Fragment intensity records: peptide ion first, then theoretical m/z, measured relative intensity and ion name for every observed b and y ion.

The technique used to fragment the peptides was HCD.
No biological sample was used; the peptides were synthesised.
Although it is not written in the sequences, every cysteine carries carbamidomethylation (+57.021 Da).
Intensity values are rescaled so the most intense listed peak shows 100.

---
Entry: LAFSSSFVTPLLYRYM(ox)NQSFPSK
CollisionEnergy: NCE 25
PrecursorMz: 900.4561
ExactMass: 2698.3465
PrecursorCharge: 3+
msms:
  1185.085: 100  # b20^2
  930.969: 87  # y15^2
  980.503: 87  # y16^2
  1184.586: 70  # y20^2
  1097.554: 65  # y18^2
  1141.070: 65  # y19^2
  185.128: 62  # b2
  1054.038: 62  # y17^2
  880.445: 60  # y14^2
  331.198: 39  # y3
  1258.120: 38  # y21^2
  332.197: 31  # b3
  839.430: 20  # b8
  419.229: 19  # b4
  478.266: 8  # y4
  1293.639: 7  # y22^2
  593.293: 6  # b6
  718.835: 6  # y11^2
  506.261: 6  # b5
  740.361: 5  # b7
  565.298: 5  # y5
  873.467: 4  # b15^2
  940.477: 4  # b9
  637.303: 4  # y10^2
  775.377: 3  # y12^2
  147.113: 3  # y1
  807.400: 3  # y7
  693.357: 3  # y6
  1759.884: 2  # y14

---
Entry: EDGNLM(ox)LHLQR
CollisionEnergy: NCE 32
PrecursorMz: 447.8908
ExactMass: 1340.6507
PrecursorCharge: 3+
msms:
  553.320: 100  # y4
  416.262: 91  # y3
  666.405: 88  # y5
  175.119: 75  # y1
  463.766: 67  # y7^2
  333.706: 67  # y5^2
  277.164: 66  # y4^2
  407.224: 65  # y6^2
  303.178: 42  # y2
  549.298: 25  # y9^2
  813.440: 19  # y6
  520.787: 13  # y8^2
  245.077: 8  # b2
  520.247: 6  # b9^2
  606.811: 4  # y10^2

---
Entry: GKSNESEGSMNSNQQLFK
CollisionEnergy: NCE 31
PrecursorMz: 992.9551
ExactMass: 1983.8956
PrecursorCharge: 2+
msms:
  1253.594: 100  # y11
  294.181: 86  # y2
  1469.669: 84  # y13
  978.500: 54  # y8
  1109.541: 50  # y9
  407.265: 48  # y3
  186.124: 46  # b2
  864.457: 41  # y7
  1382.637: 38  # y12
  147.113: 35  # y1
  1196.573: 35  # y10
  725.797: 29  # b14^2
  516.241: 28  # b5
  777.425: 27  # y6

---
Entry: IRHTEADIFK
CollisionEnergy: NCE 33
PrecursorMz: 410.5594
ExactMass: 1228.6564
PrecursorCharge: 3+
msms:
  823.406: 100  # b7
  823.420: 100  # y7
  412.206: 93  # b7^2
  412.213: 93  # y7^2
  147.113: 68  # y1
  294.181: 48  # y2
  407.251: 41  # b3
  319.174: 29  # b5^2
  270.192: 26  # b2
  593.329: 23  # y5
  354.693: 15  # b6^2
  254.653: 13  # b4^2
  204.129: 12  # b3^2
  522.292: 9  # y4
  637.342: 9  # b5
  722.372: 8  # y6
  936.490: 8  # b8
  508.299: 5  # b4
  468.749: 5  # b8^2
  708.379: 4  # b6
  558.793: 3  # y9^2
  542.283: 1  # b9^2

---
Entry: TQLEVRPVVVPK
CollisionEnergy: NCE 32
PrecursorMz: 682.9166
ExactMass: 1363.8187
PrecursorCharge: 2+
msms:
  244.166: 100  # y2
  1121.668: 78  # b10
  1022.599: 33  # b9
  230.114: 19  # b2
  147.113: 12  # y1
  1135.720: 11  # y10
  343.234: 7  # y3
  511.803: 7  # b9^2
  462.269: 6  # b8^2
  923.531: 5  # b8
  727.410: 5  # b6
  893.593: 5  # y8
  343.198: 2  # b3
  472.240: 2  # b4
  568.364: 1  # y10^2
  412.735: 1  # b7^2
  638.424: 1  # y6
  632.393: 1  # y11^2
  561.338: 1  # b10^2
  442.302: 1  # y4
  571.309: 1  # b5

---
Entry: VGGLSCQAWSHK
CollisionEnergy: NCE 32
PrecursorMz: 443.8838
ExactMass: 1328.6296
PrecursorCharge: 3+
msms:
  615.788: 100  # y11^2
  371.204: 75  # y3
  628.320: 72  # y5
  502.224: 68  # y8^2
  557.283: 61  # y4
  1003.441: 60  # y8
  916.409: 51  # y7
  147.113: 42  # y1
  756.379: 41  # y6
  284.172: 41  # y2
  157.097: 36  # b2
  587.277: 25  # y10^2
  458.708: 23  # y7^2
  558.766: 22  # y9^2
  214.119: 14  # b3
  327.203: 4  # b4

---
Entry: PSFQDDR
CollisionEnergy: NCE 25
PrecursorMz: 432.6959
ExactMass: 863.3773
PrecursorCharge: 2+
msms:
  767.332: 100  # y6
  680.300: 68  # y5
  290.146: 36  # y2
  185.092: 26  # b2
  533.231: 21  # y4
  575.246: 20  # b5
  175.119: 10  # y1
  405.173: 10  # y3
  690.273: 4  # b6
  332.160: 4  # b3
  460.219: 3  # b4
  340.654: 3  # y5^2
  384.170: 1  # y6^2

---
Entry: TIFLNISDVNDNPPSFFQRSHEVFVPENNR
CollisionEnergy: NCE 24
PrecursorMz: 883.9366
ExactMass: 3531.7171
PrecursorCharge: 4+
msms:
  215.139: 100  # b2
  362.207: 78  # b3
  944.443: 60  # y24^3
  875.437: 57  # y7
  629.300: 36  # y5
  729.696: 31  # y18^3
  1045.514: 29  # y17^2
  1094.040: 28  # y18^2
  879.937: 28  # y14^2
  1020.152: 23  # y26^3
  1106.869: 22  # y28^3
  589.334: 18  # b5
  982.137: 17  # y25^3
  1057.846: 17  # y27^3
  702.419: 17  # b6
  806.403: 15  # y13^2
  475.292: 15  # b4
  728.369: 12  # y6
  844.067: 11  # y21^3
  1151.062: 9  # y19^2
  974.505: 9  # y8
  1265.597: 9  # y21^2
  1103.548: 8  # y9
  1103.550: 8  # b19^2
  1003.546: 8  # b9
  767.710: 8  # y19^3
  915.432: 7  # y23^3
  175.119: 6  # y1

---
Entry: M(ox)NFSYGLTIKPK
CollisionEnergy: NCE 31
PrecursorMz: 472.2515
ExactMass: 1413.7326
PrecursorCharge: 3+
msms:
  586.392: 100  # y5
  244.166: 88  # y2
  372.261: 53  # y3
  485.345: 39  # y4
  756.498: 33  # y7
  262.086: 26  # b2
  293.700: 26  # y5^2
  409.154: 23  # b3
  496.186: 16  # b4
  503.800: 14  # y9^2
  460.284: 14  # y8^2
  716.271: 13  # b6
  699.476: 12  # y6
  147.113: 12  # y1
  919.561: 8  # y8
  1006.593: 7  # y9
  577.334: 7  # y10^2
  378.753: 6  # y7^2
  243.176: 4  # y4^2
  350.242: 4  # y6^2
  659.249: 2  # b5
  634.356: 2  # y11^2
  829.355: 1  # b7

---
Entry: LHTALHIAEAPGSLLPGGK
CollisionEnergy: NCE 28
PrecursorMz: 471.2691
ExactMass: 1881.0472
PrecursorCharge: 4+
msms:
  471.293: 100  # y5
  358.208: 62  # y4
  529.293: 20  # b10^2
  649.846: 12  # b13^2
  179.608: 10  # y4^2
  261.156: 10  # y3
  606.330: 10  # b12^2
  728.430: 9  # y8
  1057.579: 8  # b10
  493.775: 8  # b9^2
  251.150: 6  # b2
  147.113: 6  # y1
  706.388: 5  # b14^2
  584.377: 4  # y6
  671.409: 4  # y7
  337.193: 4  # b6^2
  204.134: 3  # y2
  577.819: 3  # b11^2
  986.542: 2  # b9
  413.245: 2  # y9^2

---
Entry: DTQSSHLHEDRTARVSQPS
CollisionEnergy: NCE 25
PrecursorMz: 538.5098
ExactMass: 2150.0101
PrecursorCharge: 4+
msms:
  602.966: 100  # y16^3
  645.652: 83  # y17^3
  650.312: 32  # b17^3
  106.050: 30  # y1
  217.082: 28  # b2
  573.956: 16  # y15^3
  558.791: 16  # y10^2
  682.663: 16  # b18^3
  203.103: 14  # y2
  679.335: 9  # y18^3
  691.842: 5  # y12^2
  544.945: 5  # y14^3
  517.262: 4  # y5
  345.140: 3  # b3

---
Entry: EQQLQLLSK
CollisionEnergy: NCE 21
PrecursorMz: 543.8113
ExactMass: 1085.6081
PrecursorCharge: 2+
msms:
  588.372: 100  # y5
  234.145: 82  # y2
  460.313: 77  # y4
  829.514: 64  # y7
  701.456: 62  # y6
  347.229: 43  # y3
  415.261: 26  # y7^2
  258.108: 25  # b2
  147.113: 16  # y1
  386.167: 8  # b3
  853.478: 6  # b7
  479.290: 5  # y8^2
  499.251: 4  # b4
  740.394: 4  # b6
  627.310: 2  # b5
  940.510: 1  # b8

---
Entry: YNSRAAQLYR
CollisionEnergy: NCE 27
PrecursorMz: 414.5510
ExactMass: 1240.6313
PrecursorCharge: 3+
msms:
  539.791: 100  # y9^2
  482.770: 58  # y8^2
  451.266: 15  # y3
  338.182: 11  # y2
  175.119: 9  # y1
  579.325: 7  # y4
  278.114: 4  # b2
  663.321: 3  # b6
  721.399: 3  # y6
  439.254: 3  # y7^2
  650.362: 2  # y5
  332.164: 2  # b6^2
  791.379: 2  # b7
  904.464: 1  # b8
  226.137: 1  # y3^2
  396.193: 1  # b7^2
  261.127: 1  # b4^2

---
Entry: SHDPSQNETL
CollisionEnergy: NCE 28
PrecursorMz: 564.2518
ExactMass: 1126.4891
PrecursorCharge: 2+
msms:
  895.354: 100  # b8
  233.150: 83  # y2
  652.269: 46  # b6
  766.311: 41  # b7
  448.181: 38  # b8^2
  340.125: 35  # b3
  498.704: 35  # b9^2
  132.102: 31  # y1
  225.098: 30  # b2
  996.402: 22  # b9
  383.659: 16  # b7^2
  524.210: 16  # b5
  437.178: 3  # b4
  362.192: 3  # y3
  326.638: 2  # b6^2
  788.378: 2  # y7
  262.609: 1  # b5^2